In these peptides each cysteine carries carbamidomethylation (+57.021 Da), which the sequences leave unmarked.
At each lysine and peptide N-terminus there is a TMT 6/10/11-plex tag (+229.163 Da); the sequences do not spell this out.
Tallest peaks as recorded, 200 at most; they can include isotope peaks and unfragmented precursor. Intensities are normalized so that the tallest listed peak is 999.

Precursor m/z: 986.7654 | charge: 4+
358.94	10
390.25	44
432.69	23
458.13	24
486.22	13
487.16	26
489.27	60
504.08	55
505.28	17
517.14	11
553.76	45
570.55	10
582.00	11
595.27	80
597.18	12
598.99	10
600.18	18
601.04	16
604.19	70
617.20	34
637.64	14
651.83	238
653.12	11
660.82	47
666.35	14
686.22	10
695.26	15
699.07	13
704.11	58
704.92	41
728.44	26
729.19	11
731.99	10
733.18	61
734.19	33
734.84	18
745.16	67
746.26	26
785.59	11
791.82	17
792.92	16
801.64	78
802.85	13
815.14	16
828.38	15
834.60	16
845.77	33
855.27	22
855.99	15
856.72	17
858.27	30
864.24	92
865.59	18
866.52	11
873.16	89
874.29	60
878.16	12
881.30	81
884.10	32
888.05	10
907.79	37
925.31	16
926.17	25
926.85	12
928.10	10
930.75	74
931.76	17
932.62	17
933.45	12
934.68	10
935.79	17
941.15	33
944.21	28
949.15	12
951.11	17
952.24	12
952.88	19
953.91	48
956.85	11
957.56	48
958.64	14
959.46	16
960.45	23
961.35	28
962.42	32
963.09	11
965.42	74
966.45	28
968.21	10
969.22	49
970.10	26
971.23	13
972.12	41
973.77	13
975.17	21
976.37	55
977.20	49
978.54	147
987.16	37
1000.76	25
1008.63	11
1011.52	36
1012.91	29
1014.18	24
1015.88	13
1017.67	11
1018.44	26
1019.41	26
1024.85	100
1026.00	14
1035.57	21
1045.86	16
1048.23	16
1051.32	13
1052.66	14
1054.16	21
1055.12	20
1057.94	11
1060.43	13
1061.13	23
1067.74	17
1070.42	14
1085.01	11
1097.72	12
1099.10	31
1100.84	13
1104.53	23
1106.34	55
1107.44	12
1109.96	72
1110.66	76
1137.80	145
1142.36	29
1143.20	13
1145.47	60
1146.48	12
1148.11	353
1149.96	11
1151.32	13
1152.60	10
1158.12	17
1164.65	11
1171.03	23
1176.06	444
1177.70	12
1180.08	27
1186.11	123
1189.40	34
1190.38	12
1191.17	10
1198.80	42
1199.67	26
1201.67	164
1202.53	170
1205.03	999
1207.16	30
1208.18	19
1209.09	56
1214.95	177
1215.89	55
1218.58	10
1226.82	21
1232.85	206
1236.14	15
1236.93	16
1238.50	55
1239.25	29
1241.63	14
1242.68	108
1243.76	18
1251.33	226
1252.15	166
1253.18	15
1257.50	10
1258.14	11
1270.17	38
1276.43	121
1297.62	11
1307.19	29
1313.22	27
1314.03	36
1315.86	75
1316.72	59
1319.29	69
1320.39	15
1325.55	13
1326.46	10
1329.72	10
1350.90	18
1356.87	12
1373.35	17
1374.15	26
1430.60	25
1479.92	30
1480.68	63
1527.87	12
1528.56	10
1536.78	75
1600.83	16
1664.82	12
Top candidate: ALTTGSLPTFIDAGSNFASHAIVEDNVIQQLNSAGR
Assignment confidence: firm
PTMs: only the fixed ones; Calculated mass: 3943.0278 Da; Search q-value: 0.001; Protein: GPI ethanolamine phosphate transferase 3, catalytic subunit (Pigo, Q9JJI6); Protein positions: 137-172; Organism: Mus musculus; Observed mass: 3943.032 Da
Fragment annotation: 390.25 y4+, 617.20 y6+, 864.24 y16++, 1011.52 y19++, 1024.85 y29+++, 1201.67 b22++, 1205.03 y23-H2O++, 1251.33 b23++, 1315.86 b24++

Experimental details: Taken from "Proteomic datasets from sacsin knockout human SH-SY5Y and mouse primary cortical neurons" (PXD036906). The origin of the sample is Mus musculus. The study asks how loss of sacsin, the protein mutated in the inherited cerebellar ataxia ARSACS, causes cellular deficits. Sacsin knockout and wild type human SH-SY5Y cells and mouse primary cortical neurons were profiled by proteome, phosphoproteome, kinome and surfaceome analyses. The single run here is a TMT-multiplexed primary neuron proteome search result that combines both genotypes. Peptides were produced with trypsin as the protease. Fragmented by CID. Expect fragment mass errors of up to 0.5 m/z.